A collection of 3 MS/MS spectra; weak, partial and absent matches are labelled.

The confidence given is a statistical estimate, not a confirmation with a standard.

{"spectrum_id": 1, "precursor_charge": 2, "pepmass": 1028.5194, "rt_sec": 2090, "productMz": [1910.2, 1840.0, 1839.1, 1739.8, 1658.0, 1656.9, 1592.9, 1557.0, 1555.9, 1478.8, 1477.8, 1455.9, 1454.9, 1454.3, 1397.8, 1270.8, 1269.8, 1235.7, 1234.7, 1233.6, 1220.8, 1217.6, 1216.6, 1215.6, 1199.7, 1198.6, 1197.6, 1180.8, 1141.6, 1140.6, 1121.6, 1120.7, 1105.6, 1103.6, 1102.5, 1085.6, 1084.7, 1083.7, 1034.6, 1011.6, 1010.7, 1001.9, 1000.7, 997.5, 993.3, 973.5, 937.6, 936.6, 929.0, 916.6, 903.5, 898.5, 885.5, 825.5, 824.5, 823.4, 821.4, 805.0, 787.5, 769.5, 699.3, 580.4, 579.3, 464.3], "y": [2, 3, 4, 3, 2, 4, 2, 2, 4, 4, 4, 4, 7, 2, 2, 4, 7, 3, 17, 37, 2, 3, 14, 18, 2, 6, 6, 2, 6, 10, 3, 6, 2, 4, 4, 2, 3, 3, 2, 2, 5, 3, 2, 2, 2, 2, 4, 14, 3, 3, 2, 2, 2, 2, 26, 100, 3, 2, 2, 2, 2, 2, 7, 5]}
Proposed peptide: AQSLTTGQEGFIPFN[Deamidated]FVAK
Confidence: almost certain, 98%
Mass error: -3.4 ppm; Share of listed intensity explained: 79%; Observed mass: 2055.024 Da; Residues the ladder does not order: A1-Q2, P13-F14, V17-K19
Marked peaks:
- y7, 823.4
- b12, 1233.6
- y7 13C, 824.5
- b12-H2O, 1215.6
- b12 13C, 1234.7
- y8, 936.6
- y10, 1140.6
- y5, 579.3
- y11, 1269.8
- y13, 1454.9
- y10 13C, 1141.6
- b11, 1120.7
- y4, 464.3
- y14, 1555.9
- b11-H2O, 1102.5
- y13 13C, 1455.9
- y15, 1656.9
- b14, 1477.8
- b14 13C, 1478.8
- y8 13C, 937.6
- y11 13C, 1270.8
- y9, 1083.7
- b9, 916.6
- b16, 1739.8
- b11 13C, 1121.6
- y17++, 929.0
- b10, 973.5
- b9-H2O, 898.5
- y12, 1397.8
- b8-H2O, 769.5
- y16++, 885.5
- b15, 1592.9
- y15 13C, 1658.0
- y5 13C, 580.4
- b8, 787.5
- y14 13C, 1557.0

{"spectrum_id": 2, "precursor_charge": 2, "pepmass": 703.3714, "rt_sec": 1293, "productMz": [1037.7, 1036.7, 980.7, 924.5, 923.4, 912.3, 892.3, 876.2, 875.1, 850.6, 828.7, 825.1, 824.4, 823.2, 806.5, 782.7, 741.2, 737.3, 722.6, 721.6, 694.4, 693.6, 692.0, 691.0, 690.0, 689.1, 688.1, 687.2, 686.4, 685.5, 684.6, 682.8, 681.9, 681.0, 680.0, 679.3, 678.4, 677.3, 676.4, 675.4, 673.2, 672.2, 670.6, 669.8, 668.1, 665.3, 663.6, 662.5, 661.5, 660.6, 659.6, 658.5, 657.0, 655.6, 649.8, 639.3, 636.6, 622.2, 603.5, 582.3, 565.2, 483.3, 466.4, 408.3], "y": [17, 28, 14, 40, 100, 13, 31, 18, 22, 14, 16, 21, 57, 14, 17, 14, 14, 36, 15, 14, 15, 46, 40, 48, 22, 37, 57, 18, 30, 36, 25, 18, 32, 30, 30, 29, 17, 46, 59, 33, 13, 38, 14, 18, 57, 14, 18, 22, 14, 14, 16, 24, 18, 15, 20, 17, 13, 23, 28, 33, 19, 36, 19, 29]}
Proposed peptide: AANILVSDTLSC[Propionamide]K
Confidence: more likely than not, 70%
Observed mass: 1404.728 Da
Marked peaks:
- y8, 923.4
- y12++, 668.1
- y7, 824.4
- y8 13C, 924.5
- b5, 483.3
- y6, 737.3
- b6, 582.3
- y3, 408.3
- y5, 622.2
- precursor-H2O++, 694.4

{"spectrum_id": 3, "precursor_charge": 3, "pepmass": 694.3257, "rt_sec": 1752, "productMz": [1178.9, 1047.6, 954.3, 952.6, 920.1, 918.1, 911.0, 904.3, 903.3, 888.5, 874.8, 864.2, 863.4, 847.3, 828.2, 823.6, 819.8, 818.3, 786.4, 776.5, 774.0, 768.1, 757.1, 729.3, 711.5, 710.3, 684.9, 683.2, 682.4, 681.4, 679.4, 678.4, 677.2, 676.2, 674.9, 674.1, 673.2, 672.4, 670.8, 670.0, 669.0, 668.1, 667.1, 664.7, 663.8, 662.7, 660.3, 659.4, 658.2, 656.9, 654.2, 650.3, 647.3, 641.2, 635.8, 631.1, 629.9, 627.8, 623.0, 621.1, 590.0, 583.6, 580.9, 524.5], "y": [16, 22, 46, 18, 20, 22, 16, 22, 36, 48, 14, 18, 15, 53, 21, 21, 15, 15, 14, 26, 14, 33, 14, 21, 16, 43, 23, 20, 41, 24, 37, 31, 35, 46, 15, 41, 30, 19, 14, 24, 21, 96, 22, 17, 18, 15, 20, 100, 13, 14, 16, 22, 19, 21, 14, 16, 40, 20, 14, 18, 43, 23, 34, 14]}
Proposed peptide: M[Oxidation]VRPDNC[Propionamide]PEELYQLMR
Confidence: more likely than not, 70%
Observed mass: 2079.955 Da
Marked peaks:
- b14++, 888.5
- b15++, 954.3
- y5, 710.3
- y9++, 590.0
- b10++, 629.9
- b7, 903.3
- b12++, 768.1
- b7 13C, 904.3
- y14++, 918.1
- b6, 729.3
- y7, 952.6
- y5 13C, 711.5

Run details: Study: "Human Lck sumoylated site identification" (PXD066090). Origin (species): Homo sapiens. The study identifies sumoylation sites on the tyrosine kinase Lck. Flag-tagged Lck was coexpressed with a SUMO1 T95R mutant in HEK293T cells, immunoprecipitated with anti-Flag antibody, resolved by SDS-PAGE, and excised gel bands were analysed by mass spectrometry. HEK293T cells cotransfected with Flag-Lck and Myc-SUMO1 T95R; anti-Flag immunoprecipitation under stringent conditions, SDS-PAGE, gel band excision, in-gel tryptic digestion; LTQ Orbitrap Elite. Experimental condition: strain: HEK293T; material: cells; genotype: overexpression of Flag-Lck and Myc-SUMO1 T95R; extract: anti-Flag immunoprecipitate, SDS-PAGE gel band. The protease here was trypsin. Instrument used: LTQ Orbitrap Elite. Fragmentation used: CID. Low-resolution MS/MS; allow 0.5 m/z on fragment masses.